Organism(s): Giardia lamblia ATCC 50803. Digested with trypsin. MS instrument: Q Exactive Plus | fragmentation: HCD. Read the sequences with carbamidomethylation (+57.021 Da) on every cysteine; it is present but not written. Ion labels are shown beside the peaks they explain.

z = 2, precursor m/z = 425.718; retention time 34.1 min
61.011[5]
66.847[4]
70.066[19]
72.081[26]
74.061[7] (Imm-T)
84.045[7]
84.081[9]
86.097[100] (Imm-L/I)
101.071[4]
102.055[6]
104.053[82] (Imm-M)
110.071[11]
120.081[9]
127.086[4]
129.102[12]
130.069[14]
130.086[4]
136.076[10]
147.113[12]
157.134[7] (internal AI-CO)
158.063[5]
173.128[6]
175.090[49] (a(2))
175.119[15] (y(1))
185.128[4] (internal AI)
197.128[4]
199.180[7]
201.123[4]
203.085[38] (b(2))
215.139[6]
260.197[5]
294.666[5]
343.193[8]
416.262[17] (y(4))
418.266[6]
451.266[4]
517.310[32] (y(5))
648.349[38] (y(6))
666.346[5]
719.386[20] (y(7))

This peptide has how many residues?
8 residues.

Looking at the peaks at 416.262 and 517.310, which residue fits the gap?
Peak-to-peak difference 101.048; matches threonine (T), residue mass 101.048.

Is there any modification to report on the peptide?
None to report.

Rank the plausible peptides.
MAMTGAIR (confidence 99%)

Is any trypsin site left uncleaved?
None were missed.